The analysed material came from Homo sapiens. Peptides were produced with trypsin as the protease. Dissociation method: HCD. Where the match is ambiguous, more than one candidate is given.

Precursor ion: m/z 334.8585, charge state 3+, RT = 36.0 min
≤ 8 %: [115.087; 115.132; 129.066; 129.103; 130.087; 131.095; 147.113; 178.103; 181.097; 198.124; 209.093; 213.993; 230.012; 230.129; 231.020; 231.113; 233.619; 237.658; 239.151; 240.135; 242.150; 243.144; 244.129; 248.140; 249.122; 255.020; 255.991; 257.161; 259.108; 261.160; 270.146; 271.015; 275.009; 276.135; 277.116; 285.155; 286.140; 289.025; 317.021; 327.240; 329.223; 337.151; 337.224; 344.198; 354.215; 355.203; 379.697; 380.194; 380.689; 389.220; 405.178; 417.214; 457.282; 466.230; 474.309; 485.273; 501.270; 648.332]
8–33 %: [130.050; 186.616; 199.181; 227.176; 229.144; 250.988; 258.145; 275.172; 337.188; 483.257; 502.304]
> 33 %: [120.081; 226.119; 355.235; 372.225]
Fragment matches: y1 +K (147.113); y2 +Q (275.172); y3 +P (372.225); y3^2+ (186.616); y4 +E (501.270); y5 +F (648.332); b2 +LI (227.176); b3 +Q (355.235); b4 +F (502.304); y1-H2O (129.103); y1-NH3 (130.087); y2-H2O (257.161); y2-NH3 (258.145); y3-H2O (354.215); y3-NH3^2+ (178.103); y4-H2O (483.257); y6-H2O^2+ (379.697); b3-H2O (337.224); b4-NH3 (485.273); a2 (199.181); a3 (327.240); a4 (474.309); internal PQ-CO (198.124); internal PQ (226.119); internal IQ (242.150); internal QF-CO (248.140); internal QF (276.135); internal IQF (389.220); internal QFE (405.178); Imm-F (120.081)
Likeliest peptide: LIQFEPQK
Conf.: 99%
Mass error: -0.9 ppm
Explained intensity: 74%
Cleavages seen: 6 of 7
Organism: Homo sapiens